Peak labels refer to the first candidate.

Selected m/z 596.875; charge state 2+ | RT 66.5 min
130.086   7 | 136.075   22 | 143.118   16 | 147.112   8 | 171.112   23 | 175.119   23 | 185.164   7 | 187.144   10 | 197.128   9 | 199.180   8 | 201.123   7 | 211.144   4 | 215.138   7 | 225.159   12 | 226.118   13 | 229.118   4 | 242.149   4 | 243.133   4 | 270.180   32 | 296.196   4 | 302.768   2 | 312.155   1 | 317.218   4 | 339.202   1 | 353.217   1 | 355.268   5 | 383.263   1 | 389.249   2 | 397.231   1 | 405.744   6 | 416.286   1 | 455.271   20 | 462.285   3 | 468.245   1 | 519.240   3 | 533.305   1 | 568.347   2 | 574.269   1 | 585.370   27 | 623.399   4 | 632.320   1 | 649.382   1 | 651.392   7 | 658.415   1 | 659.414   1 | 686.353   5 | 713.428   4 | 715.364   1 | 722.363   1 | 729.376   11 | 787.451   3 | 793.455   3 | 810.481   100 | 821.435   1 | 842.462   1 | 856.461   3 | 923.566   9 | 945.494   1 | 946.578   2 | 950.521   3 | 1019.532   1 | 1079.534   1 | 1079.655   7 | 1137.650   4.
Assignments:
  143.12 a2
  171.11 b2
  175.12 y1
  187.14 int(TL-CO)
  197.13 int(PV)
  201.12 int(VT)
  211.14 int(LP)
  215.14 int(TL)
  226.12 int(PQ)
  270.18 b3
  339.20 int(LPQ)
  355.27 a4
  383.26 b4
  389.25 y3
  397.23 y7-NH3 2+
  405.74 y7 2+
  462.29 y8 2+
  568.35 y5-NH3
  585.37 y5
  713.43 y6
  793.46 y7-NH3
  810.48 y7
  923.57 y8
  1079.66 y10
Call: IGVLPQPVTLR, confident
Modifications: none
Molecular formula: C55H97N15O14
Residues the ladder does not order: P7-V8, T9-L10

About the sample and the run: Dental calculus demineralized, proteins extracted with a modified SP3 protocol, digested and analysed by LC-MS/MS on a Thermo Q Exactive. Conditions of this sample: organism: Homo sapiens (ancient); material: dental calculus; extract: demineralized, SP3 protein extraction. Protease used: trypsin. The mass spectrometer used for acquisition was Q Exactive.